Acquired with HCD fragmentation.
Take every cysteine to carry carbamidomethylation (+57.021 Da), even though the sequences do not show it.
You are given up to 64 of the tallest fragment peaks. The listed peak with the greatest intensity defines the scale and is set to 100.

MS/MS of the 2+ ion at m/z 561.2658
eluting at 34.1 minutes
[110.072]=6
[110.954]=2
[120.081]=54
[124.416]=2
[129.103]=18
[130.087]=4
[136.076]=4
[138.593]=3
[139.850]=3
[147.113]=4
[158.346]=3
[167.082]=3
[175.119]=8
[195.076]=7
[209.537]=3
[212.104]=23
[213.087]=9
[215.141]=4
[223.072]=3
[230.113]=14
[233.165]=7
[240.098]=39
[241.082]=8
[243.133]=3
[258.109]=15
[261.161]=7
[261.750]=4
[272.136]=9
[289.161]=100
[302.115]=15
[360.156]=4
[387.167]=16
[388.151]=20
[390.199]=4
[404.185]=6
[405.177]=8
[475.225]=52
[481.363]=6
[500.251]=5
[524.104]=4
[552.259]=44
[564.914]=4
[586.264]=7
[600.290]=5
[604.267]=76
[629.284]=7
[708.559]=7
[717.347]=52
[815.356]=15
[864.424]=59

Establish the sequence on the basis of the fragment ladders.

The 2+ precursor ion, m/z 561.2658, has neutral mass 1120.517 Da.

Reading from the C-terminal end, the y series starts at water plus a proton (19.018):
y1 175.119: +156.101 = R
y2 289.161: +114.042 = N
y3 404.185: +115.024 = D
y4 475.225: +71.040 = A
y5 604.267: +129.042 = E
y6 717.347: +113.080 = L/I
y7 864.424: +147.077 = F
From the last y ion up to MH+: 257.10 = a gap that could be A + W, or C(+57.02) + P, or E + Q

b series read N-terminus first; origin at a proton (1.007):
b2 258.109: +257.102 = a gap that could be A + W, or C(+57.02) + P, or E + Q
b3 405.177: +147.068 = F

What the steps support is {257.102}FLEADNR; they leave the rest open. Leu and Ile weigh the same, so both are written L.

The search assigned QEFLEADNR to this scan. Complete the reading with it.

257.102: QE, 257.101 by calculation
Whole peptide: calculated 1120.515 Da, measured 1120.517.

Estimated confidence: 99%
Peak identities: immonium F 120.081, y1 175.119, int(LE-CO) 215.141, a2 230.113, int(FL-CO) 233.165, b2-H2O 240.098, b2-NH3 241.082, int(LE) 243.133, b2 258.109, int(FL) 261.161, y2-NH3 272.136, y2 289.161, b3-H2O 387.167, b3-NH3 388.151, int(EFL) 390.199, y3 404.185, b3 405.177, y4 475.225, b4-H2O 500.251, parent-H2O²⁺ 552.259, y5-H2O 586.264, y5 604.267, b5-H2O 629.284, y6 717.347, b7-H2O 815.356, y7 864.424